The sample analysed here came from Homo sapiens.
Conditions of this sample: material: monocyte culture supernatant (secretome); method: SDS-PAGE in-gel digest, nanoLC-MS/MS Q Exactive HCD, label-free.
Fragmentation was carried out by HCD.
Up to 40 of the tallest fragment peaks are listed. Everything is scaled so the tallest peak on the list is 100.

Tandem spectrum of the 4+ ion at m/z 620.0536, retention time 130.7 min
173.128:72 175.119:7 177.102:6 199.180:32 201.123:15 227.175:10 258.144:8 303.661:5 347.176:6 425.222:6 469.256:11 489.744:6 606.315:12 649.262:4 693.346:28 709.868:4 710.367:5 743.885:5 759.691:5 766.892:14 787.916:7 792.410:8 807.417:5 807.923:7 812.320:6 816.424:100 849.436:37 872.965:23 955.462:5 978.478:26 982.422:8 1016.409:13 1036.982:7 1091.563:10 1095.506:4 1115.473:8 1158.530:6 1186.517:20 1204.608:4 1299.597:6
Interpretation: SLGFYFDRDDVALEGVSHFFR
Assignment confidence: 99%
Modifications: none
Cleavages seen: 11 of 20
Source protein: Ferritin light chain (FTL, P02792)
Organism: Homo sapiens
Observed mass: 2476.185 Da
Marked peaks:
173.128  a2
175.119  y1
201.123  b2
258.144  b3
303.661  y4^2
347.176  y5^2
425.222  y7^2
469.256  y3
489.744  y8^2
606.315  y4
693.346  y5
759.691  y19^3
792.410  y6
849.436  y7
955.462  y16^2
978.478  y8
1091.563  y9